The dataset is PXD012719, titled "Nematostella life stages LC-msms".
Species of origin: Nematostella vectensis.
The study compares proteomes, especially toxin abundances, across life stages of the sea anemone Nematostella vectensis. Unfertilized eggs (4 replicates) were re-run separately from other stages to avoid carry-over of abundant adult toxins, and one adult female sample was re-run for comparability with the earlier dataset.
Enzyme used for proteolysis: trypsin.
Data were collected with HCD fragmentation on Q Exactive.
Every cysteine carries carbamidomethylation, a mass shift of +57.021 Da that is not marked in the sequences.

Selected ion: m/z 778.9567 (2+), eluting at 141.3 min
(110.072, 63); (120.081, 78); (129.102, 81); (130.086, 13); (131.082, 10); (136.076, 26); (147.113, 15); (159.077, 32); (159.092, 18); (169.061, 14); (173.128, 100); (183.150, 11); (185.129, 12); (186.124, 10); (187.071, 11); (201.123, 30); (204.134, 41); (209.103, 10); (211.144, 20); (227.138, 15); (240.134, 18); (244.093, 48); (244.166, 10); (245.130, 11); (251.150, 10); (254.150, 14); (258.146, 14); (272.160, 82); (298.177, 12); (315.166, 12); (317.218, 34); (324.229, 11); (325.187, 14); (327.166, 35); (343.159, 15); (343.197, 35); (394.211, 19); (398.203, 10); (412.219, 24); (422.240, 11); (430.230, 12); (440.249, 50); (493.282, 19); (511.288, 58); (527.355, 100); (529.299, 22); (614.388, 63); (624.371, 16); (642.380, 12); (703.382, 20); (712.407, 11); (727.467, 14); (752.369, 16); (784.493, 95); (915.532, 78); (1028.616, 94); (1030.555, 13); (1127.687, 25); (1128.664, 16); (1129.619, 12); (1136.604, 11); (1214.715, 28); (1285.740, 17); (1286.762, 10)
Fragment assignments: 147.113 [y1] | 204.134 [y2] | 317.218 [y3] | 527.355 [y5] | 614.388 [y6] | 727.467 [y7] | 784.493 [y8] | 915.532 [y9] | 1028.616 [y10] | 1127.687 [y11] | 1214.715 [y12] | 159.077 [b2] | 272.160 [b3] | 343.197 [b4] | 430.230 [b5] | 529.299 [b6] | 642.380 [b7] | 1030.555 [b11] | 129.102 [y1-18] | 130.086 [y1-17] | 186.124 [y2-18] | 254.150 [b3-18] | 325.187 [b4-18] | 412.219 [b5-18] | 511.288 [b6-18] | 624.371 [b7-18] | 131.082 [a2] | 244.166 [a3] | 173.128 [int. LS-28] | 183.150 [int. PL-28] | 185.129 [int. AL] | 201.123 [int. LS] | 211.144 [int. PL] | 240.134 [int. ASV-18] | 245.130 [int. IM] | 258.146 [int. ASV] | 298.177 [int. LSP] | 324.229 [int. PLL]
Proposed sequence: SALASVIMGLSPLLGK (0.99)
Mods: none | Elemental formula: C70H125N17O20S | Precursor error: -1.2 ppm | Backbone bonds with an ion: 13 of 15 | Organism: Nematostella vectensis | Neutral mass: 1555.899 Da